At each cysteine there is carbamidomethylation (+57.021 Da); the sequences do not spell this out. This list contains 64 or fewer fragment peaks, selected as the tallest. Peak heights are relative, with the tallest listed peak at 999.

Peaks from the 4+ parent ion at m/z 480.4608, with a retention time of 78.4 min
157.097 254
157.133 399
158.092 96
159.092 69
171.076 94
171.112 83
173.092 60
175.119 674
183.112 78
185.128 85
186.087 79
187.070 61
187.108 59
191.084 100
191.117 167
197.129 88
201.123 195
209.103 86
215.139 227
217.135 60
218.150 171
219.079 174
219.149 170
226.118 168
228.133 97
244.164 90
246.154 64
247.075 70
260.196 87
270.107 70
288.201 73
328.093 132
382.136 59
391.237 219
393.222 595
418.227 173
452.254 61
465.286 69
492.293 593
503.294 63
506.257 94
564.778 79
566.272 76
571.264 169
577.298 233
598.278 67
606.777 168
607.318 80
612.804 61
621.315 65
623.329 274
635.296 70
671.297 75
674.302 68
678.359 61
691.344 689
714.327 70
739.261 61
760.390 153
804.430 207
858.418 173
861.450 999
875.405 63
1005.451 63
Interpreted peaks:
y(1) +R 175.12
y(2) +A 246.15
y(3) +F 393.22
y(4) +V 492.29
y(5) +M 623.33
y(6) +H 760.39
y(7) +D 875.41
y(9) 2+ +HE 571.26
y(10) 2+ +A 606.78
y(11) 2+ +E 671.30
b(2) +M[+15.9949]A 219.08
y(1)-NH3 158.09
b(3)-CH4SO 270.11
a(2) 191.08
int HED 382.14
Ranking:
1. M[+15.9949]ADMLEAHEDHMVFAR (80%)
2. MADM[+15.9949]LEAHEDHMVFAR (20%)
Source protein: Uncharacterized protein (SPO3325, Q5LN87); Protein positions: 313-328; Neutral mass: 1917.814 Da

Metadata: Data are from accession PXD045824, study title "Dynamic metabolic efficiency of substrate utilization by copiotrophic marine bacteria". The study covers Alteromonas macleodii and Ruegeria pomeroyi DSS-3. Digestion protease: trypsin. Instrument used: Orbitrap Fusion.